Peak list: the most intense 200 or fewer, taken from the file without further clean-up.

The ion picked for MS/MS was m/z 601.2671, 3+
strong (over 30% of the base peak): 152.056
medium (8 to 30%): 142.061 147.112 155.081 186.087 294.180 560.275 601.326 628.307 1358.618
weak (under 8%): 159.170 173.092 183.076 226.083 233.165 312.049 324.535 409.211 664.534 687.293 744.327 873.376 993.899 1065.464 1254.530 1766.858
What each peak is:
* 147.11 = y1+ +K
* 294.18 = y2+ +F
* 409.21 = y3+ +D
* 687.29 = y5+ +YD
* 873.38 = y7+ +GE
* 1358.62 = y11+
* 744.33 = y12++ +E
* 183.08 = b2-H2O+
* 173.09 = a2+
Assignment: EANELRESGEYDDFK
Probability: 99%
Theoretical neutral mass: 1800.7802 Da
Mass error: -0.4 ppm
Source protein: Wings apart-like protein homolog 1 (wapl-1, H2L0H5)
Residues: 220-234
Organism: Caenorhabditis elegans
Residues whose order the peaks leave open: E1-N3, L5-S8, G9-E10, Y11-D12

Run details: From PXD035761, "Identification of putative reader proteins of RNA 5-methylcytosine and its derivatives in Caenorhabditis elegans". Sample organism: Caenorhabditis elegans. Experimental condition: material: whole worm lysate, RNA bait pulldown; time: gravid adult; medium: NGM plates with E. coli HB101. Enzyme: trypsin. Measured on Q Exactive. Where isotope peaks gave a fragment's charge, it was converted to its singly charged m/z.